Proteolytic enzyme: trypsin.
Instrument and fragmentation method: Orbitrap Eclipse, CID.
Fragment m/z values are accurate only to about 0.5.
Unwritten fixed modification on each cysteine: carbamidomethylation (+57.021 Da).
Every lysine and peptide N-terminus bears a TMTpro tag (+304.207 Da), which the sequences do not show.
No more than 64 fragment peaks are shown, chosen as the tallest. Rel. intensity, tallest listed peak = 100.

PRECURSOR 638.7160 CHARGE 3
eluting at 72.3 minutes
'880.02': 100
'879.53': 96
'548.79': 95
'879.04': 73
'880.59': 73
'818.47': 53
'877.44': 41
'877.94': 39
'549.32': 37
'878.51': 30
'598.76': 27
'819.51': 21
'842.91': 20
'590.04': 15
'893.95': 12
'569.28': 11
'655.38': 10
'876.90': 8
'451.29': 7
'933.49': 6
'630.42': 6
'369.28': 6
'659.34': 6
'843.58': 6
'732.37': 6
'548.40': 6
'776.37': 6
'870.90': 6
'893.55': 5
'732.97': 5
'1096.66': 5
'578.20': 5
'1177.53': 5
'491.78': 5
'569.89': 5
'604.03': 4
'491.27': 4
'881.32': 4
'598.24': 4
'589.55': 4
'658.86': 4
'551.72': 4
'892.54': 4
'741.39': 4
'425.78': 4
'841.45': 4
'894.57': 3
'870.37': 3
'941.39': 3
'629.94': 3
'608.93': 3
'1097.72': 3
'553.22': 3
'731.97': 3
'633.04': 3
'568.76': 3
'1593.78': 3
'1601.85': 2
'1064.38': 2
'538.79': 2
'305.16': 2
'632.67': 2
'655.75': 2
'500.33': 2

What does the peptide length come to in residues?
Length: 8 residues.

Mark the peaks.
548.79 b4 2+ | 818.47 y4 | 819.51 y4 13C | 655.38 y3 | 451.29 y1 | 933.49 y5 | 630.42 b5 2+ | 369.28 b1 2+ | 732.37 b7 2+ | 1096.66 b4 | 1177.53 y7 | 598.24 y2 | 589.55 y7 2+ | 658.86 b6 2+ | 425.78 b2 2+ | 1097.72 b4 13C

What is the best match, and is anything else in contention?
KLMDYGFK
Conf.: 99%

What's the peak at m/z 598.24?
Identity of m/z 598.24: y2 - the last 2 residues (FK), charge 1+.